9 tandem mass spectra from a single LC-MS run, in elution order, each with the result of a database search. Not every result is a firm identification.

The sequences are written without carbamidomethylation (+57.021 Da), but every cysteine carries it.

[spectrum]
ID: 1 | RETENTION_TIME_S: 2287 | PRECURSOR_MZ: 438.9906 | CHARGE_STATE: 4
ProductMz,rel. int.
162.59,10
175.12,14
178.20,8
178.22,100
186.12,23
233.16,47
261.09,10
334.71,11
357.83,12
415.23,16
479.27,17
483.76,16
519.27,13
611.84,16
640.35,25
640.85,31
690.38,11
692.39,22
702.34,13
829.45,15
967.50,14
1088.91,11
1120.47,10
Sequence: FINVK(gg)AHHFQK(gg)R
Conf.: 90%
Other candidates: none
Marked peaks: y1 at 175.12, a2 at 233.16, y5++ at 415.23, y6++ at 483.76, y7++ at 519.27, y8++ at 640.35, y8++ M+1 at 640.85, y4 at 692.39, y5 at 829.45

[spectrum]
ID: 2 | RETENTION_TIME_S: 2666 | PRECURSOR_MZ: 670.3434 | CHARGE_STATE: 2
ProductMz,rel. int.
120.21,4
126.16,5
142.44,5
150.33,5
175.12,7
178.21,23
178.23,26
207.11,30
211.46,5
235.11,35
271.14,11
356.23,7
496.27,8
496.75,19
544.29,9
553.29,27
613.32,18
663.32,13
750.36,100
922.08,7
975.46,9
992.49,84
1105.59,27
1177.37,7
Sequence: SFIK(gg)SNCTLR
Conf.: 99%
Other candidates: none
Marked peaks: y1 at 175.12, a2 at 207.11, b2 at 235.11, int. IK(gg) at 356.23, y7++ at 496.75, y8-H2O++ at 544.29, y8++ at 553.29, y5 at 663.32, y6 at 750.36, y7-NH3 at 975.46, y7 at 992.49, y8 at 1105.59

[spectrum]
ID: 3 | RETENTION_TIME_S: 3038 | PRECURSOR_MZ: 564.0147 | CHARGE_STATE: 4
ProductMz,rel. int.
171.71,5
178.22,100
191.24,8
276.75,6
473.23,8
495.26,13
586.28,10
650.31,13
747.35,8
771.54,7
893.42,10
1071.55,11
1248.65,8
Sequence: SHNASLHPTPEQCEAVSK(gg)F
Conf.: 90%
Other candidates: none
Marked peaks: b9++ at 473.23, y3 at 495.26, b11++ at 586.28, b12++ at 650.31, b7 at 747.35

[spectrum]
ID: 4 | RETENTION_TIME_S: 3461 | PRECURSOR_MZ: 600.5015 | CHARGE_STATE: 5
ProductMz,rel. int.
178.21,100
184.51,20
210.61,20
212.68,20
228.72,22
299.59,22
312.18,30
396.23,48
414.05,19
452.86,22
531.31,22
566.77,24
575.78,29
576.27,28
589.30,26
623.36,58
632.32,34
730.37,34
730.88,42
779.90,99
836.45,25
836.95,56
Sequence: M(ox)PLK(gg)TLHPLLEDGCIEDDPAPHK(gg)K
Conf.: 25%
Other candidates: M(ox)PLK(gg)TLHPLLEDGCIEDDPAPHKK(gg) (10%)
The site of the modification is ambiguous.
Marked peaks for the leading candidate: y4++ at 312.18, y6++ at 396.23, y9-H2O++ at 566.77, y9++ at 575.78, y4 at 623.36, y10++ at 632.32, b13-NH3++ at 779.90

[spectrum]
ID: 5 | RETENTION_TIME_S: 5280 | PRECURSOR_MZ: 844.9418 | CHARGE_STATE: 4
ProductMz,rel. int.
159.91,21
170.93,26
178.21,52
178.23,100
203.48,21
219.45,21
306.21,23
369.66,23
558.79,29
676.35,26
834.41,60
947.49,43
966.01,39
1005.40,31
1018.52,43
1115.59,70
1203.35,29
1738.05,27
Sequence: LHEAICSSTK(gg)LLK(gg)FYELPALSAEIVCR
Conf.: 35%
Other candidates: none
Marked peaks: y5 at 676.35, y7 at 834.41, y8 at 947.49, y9 at 1018.52, y10 at 1115.59

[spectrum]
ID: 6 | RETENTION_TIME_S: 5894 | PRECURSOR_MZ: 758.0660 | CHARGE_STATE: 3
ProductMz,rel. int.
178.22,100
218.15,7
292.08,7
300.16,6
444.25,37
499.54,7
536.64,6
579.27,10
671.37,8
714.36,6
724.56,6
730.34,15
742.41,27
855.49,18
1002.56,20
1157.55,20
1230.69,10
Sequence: SGK(gg)DDIQALDIFLANLPEAK
Conf.: 90%
Other candidates: none
Marked peaks: y2 at 218.15, int. ALD at 300.16, y4 at 444.25, b10++ at 579.27, y6 at 671.37, b6 at 730.34, y7 at 742.41, y8 at 855.49, y9 at 1002.56, b10 at 1157.55, y11 at 1230.69

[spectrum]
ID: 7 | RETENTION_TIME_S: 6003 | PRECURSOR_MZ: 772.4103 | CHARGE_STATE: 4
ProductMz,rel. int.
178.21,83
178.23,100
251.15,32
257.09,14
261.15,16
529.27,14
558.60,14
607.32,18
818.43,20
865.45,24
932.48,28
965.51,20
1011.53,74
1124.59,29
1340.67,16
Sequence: LHQDLK(gg)SGEVTLAEIDVIFK(gg)DFVNK
Conf.: 25%
Other candidates: none
Marked peaks: b2 at 251.15, y2 at 261.15, b5 at 607.32, b14++ at 818.43, b16++ at 932.48, y7 at 1011.53, y8 at 1124.59

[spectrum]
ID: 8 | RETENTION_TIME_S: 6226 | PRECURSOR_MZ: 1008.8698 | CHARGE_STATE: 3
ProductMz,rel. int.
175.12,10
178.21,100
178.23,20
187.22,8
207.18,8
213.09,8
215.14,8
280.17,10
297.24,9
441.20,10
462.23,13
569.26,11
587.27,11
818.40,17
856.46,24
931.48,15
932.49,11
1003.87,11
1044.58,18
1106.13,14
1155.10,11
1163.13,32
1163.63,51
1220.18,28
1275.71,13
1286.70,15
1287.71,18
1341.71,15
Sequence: ETLDQINQELIQAK(gg)K(gg)LLQDISEAR
Conf.: 25%
Other candidates: none
Marked peaks: y1 at 175.12, b2-H2O at 213.09, b4-H2O at 441.20, y4 at 462.23, b5-H2O at 569.26, b5 at 587.27, y7 at 818.40, y8 at 931.48, y9 at 1044.58, y17++ at 1106.13, y18++ at 1163.13, y18++ M+1 at 1163.63, y10 at 1286.70, y10 M+1 at 1287.71

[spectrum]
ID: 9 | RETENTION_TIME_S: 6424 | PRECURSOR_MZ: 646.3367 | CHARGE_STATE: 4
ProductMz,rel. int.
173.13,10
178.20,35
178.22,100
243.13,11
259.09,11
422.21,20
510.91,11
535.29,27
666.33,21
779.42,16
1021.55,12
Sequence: EYSLEEVK(gg)ELLNK(gg)LMLMSGK
Conf.: 35%
Other candidates: none
Marked peaks: y4 at 422.21, y5 at 535.29, y6 at 666.33, y7 at 779.42, y8 at 1021.55

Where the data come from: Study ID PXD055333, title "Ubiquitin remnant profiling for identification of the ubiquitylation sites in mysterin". The sample material stems from Homo sapiens. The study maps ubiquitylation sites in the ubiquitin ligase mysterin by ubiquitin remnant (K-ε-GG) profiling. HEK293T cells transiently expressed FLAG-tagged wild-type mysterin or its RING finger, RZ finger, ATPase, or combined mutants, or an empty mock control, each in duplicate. Sample conditions: strain: HEK293T; material: cells; genotype: mysterin RING finger and RZ finger mutant (H4014N/H4509A) overexpression; extract: K-ε-GG ubiquitin remnant peptide enrichment. The proteins underwent trypsin digestion. The peptide ions were fragmented by HCD; the mass spectrometer was Orbitrap Fusion Lumos.